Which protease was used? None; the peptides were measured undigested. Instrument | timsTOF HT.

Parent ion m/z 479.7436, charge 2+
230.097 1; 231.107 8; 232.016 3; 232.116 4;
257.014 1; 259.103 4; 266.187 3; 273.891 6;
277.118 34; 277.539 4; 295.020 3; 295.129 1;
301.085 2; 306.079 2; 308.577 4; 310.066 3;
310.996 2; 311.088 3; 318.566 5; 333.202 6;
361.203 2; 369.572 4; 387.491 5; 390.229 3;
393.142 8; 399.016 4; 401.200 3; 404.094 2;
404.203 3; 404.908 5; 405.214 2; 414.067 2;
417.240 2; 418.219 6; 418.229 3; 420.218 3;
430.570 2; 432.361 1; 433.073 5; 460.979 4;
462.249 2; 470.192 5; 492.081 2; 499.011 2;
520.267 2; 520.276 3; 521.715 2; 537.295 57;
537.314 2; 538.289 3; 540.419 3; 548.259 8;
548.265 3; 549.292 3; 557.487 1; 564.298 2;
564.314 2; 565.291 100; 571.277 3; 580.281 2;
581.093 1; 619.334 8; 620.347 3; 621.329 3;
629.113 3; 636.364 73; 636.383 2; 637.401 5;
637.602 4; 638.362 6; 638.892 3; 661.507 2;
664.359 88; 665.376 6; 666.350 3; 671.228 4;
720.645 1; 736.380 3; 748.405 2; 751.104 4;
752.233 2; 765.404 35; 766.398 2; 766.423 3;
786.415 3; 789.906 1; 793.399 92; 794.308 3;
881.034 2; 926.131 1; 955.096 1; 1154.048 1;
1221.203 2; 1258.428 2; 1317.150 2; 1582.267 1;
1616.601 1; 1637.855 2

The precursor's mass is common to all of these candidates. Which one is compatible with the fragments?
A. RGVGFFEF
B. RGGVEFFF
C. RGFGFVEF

C, sequence RGFGFVEF. The counts of b and y ions that match are 3 for A, 1 for B and 6 for C.

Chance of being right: 95%
Peak labels: 277.12 y2-H2O | 295.13 y2 | 333.20 a3 | 361.20 b3 | 390.23 a4 | 401.20 b4-NH3 | 418.22 b4 | 537.30 a5 | 548.26 b5-NH3 | 565.29 b5 | 580.28 y5-H2O | 636.36 a6 | 664.36 b6 | 765.40 a7 | 793.40 b7